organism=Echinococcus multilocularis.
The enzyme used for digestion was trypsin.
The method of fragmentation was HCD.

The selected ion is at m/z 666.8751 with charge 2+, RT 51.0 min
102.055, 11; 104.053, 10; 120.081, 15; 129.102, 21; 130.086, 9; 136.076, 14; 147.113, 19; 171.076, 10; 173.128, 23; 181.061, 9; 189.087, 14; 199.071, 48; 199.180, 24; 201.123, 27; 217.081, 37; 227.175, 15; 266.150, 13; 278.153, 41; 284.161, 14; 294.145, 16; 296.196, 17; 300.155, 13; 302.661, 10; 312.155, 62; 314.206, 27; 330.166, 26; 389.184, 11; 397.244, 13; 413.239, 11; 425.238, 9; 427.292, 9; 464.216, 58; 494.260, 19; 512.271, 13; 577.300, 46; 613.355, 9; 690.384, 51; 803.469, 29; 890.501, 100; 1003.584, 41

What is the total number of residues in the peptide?
Its length is 12 residues.

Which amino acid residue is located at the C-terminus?
Lysine, written K.

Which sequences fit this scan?
ESIISIILGEMK (very strong)

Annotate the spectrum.
| m/z | ion |
|---|---|
| 147.113 | y1 |
| 278.153 | y2 |
| 464.216 | y4 |
| 577.300 | y5 |
| 690.384 | y6 |
| 803.469 | y7 |
| 890.501 | y8 |
| 1003.584 | y9 |
| 217.081 | b2 |
| 330.166 | b3 |
| 129.102 | y1-H2O |
| 130.086 | y1-NH3 |
| 389.184 | y3-H2O |
| 199.071 | b2-H2O |
| 312.155 | b3-H2O |
| 425.238 | b4-H2O |
| 512.271 | b5-H2O |
| 102.055 | a1 |
| 189.087 | a2 |
| 173.128 | internal SI-CO |
| 199.180 | internal II-CO |
| 201.123 | internal SI |
| 227.175 | internal II |
| 296.196 | internal SII-H2O |
| 300.155 | internal LGE |
| 314.206 | internal SII |
| 413.239 | internal ILGE |
| 427.292 | internal IISI |
| 104.053 | immonium M |

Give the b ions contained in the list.
b2 and b3.

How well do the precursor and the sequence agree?
The error is -1.0 ppm relative to the theoretical m/z of 666.8758.

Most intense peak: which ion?
The peak at m/z 890.501 is assigned to y8, which represents the last 8 residues (SIILGEMK), charge 1+.

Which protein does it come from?
Tegumental antigen (EmuJ_001001400, A0A068YJ49), residues 95 to 106.